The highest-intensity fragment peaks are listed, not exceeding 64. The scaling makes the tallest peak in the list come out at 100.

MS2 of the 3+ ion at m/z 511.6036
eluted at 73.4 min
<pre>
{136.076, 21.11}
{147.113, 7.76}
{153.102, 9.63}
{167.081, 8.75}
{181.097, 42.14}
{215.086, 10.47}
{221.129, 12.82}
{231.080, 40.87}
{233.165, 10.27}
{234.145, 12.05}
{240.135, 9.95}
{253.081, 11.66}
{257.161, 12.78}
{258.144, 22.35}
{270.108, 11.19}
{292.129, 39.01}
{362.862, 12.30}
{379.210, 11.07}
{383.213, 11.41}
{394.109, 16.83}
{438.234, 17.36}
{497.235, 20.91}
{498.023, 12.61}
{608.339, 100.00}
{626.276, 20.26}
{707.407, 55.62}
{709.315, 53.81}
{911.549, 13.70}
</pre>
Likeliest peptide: [Carbamidomethyl]-DPLNETVVGLYQK (confidence 75%); else something else (confidence 25%)
Interpreted peaks: 147.113 [y1]; 438.234 [y3]; 608.339 [y5]; 707.407 [y6]; 270.108 [b2]; 497.235 [b4]; 626.276 [b5]; 257.161 [y2-18]; 258.144 [y2-17]; 709.315 [b6-18]; 292.129 [int. YQ]; 136.076 [immonium Y]

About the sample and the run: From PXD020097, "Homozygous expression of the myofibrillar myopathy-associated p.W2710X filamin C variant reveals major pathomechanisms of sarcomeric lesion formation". Source species: Mus musculus. Experimental condition: material: soleus muscle fiber sarcoplasm, laser-microdissected; extract: tryptic digest. Protease for the digest: trypsin. The data come from Q Exactive.